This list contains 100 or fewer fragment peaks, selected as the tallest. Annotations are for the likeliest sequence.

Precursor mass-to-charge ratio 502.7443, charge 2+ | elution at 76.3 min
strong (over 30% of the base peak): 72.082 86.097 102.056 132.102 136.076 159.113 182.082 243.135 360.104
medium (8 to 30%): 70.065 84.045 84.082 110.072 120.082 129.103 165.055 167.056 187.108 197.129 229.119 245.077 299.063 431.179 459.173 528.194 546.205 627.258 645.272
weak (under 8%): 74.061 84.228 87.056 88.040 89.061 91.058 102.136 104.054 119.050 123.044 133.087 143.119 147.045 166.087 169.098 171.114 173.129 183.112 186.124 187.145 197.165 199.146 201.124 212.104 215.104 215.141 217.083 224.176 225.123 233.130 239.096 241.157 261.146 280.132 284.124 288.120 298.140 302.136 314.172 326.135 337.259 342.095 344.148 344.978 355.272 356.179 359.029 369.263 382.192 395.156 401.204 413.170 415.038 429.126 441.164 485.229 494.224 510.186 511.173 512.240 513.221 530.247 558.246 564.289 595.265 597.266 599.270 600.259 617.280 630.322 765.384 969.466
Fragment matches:
- imm(V), 72.082
- imm(E-H2O), 84.045
- imm(L/I), 86.097
- imm(D), 88.040
- imm(E), 102.056
- y1, 132.102
- a2, 159.113
- b2-H2O, 169.098
- b2, 187.108
- int(VV), 199.146
- int(VE-CO), 201.124
- int(VD), 215.104
- int(DE-CO), 217.083
- int(VE), 229.119
- y2-H2O, 243.135
- int(DE), 245.077
- y2, 261.146
- b3-H2O, 284.124
- b3, 302.136
- int(DVV), 314.172
- int(VDE-H2O), 326.135
- int(DED-H2O), 342.095
- int(VDE), 344.148
- int(DED), 360.104
- b4-H2O, 413.170
- b4, 431.179
- int(VDED), 459.173
- b5-H2O, 528.194
- b5, 546.205
- a6, 617.280
- b6-H2O, 627.258
- b6, 645.272
Call: SVDEDVVEL (very strong)
Modifications: none; Molecular formula: C42H69N9O19; Calculated mass: 1003.4710 Da; Bonds covered: 7 of 8; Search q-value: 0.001; Source protein: tRNA wybutosine-synthesizing protein 3 homolog (TYW3, Q6IPR3); Species: Homo sapiens; Measured neutral mass: 1003.474 Da

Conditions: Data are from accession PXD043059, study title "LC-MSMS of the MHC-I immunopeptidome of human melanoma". The sample is from Homo sapiens. The sample: extract: MHC class I immunoprecipitated peptides. The analysis was done without digesting the sample with a protease. The measurements were made on orbitrap.